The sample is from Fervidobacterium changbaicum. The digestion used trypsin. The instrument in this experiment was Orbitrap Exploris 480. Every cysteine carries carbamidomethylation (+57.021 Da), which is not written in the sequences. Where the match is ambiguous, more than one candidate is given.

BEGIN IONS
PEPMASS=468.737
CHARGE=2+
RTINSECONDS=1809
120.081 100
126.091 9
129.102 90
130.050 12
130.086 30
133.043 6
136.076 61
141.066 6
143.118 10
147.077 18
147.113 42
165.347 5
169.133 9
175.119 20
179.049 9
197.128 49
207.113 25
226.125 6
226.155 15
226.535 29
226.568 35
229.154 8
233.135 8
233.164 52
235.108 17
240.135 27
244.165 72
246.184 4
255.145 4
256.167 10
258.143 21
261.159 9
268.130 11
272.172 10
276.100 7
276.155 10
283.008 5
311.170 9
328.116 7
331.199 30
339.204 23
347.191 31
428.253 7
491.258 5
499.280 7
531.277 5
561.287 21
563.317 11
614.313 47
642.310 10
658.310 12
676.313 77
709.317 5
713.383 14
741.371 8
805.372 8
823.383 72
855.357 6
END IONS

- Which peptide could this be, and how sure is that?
  IFDTESPK
P(correct): 99%

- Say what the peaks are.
  120.081: imm(F) | 129.102: y1-H2O | 130.086: y1-NH3 | 147.113: y1 | 226.155: y2-H2O | 233.164: a2 | 244.165: y2 | 261.159: b2 | 331.199: y3 | 561.287: y5 | 676.313: y6 | 805.372: y7-H2O | 823.383: y7

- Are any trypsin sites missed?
  No site was missed.